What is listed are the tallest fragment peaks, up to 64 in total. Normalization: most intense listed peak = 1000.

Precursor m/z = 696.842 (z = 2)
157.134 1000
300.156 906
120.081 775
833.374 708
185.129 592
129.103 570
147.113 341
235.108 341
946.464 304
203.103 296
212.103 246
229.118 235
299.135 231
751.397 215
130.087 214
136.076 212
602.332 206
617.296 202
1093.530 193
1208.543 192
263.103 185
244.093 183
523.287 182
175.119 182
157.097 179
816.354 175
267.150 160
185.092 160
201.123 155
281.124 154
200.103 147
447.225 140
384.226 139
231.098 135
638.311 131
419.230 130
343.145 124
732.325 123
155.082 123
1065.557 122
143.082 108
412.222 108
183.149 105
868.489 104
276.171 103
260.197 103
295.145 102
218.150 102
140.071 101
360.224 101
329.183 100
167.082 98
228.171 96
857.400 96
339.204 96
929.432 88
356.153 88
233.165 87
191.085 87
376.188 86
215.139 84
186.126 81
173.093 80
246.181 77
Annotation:
mz,ion
120.08,F immonium
157.13,a2
185.13,b2
200.10,y2-H2O
201.12,int(LD-CO)
215.14,int(IT)
229.12,int(LD)
235.11,int(DF-CO)
244.09,int(EN)
263.10,int(DF)
300.16,b3
376.19,int(LDF)
419.23,a4
447.23,b4
617.30,y5
732.33,y6
816.35,y7-NH3
833.37,y7
929.43,y8-NH3
946.46,y8
1093.53,y9
1208.54,y10
Top candidate: ALDFITDRENQA, 0.99
Molecular formula: C59H93N17O22; Theoretical neutral mass: 1391.6681 Da; Bond coverage: 6 of 11; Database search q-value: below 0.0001; Protein: Glutamate--tRNA ligase (gltX, B4EZQ7); Position in protein: 461-472; Measured neutral mass: 1391.669 Da
Probable second peptide in the scan: TEPSNILDYNVK/2 at m/z 696.85, with y1 147.11, b2 231.10, y2 246.18, y3 360.22, y4 523.29, y5 638.31, y6 751.40, y9 1065.56

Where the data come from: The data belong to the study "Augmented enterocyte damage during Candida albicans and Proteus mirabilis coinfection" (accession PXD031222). The study covers Candida albicans and Proteus mirabilis HI4320. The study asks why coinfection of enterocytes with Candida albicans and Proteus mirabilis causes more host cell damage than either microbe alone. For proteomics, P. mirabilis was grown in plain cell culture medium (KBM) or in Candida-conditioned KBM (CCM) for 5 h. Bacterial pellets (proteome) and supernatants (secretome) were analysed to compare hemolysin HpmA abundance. Sample details: strain: HI4320; medium: KBM cell culture medium; treatment: none (unconditioned medium); time: 5 h. Protein digestion was performed with trypsin. Source instrument: Q Exactive HF.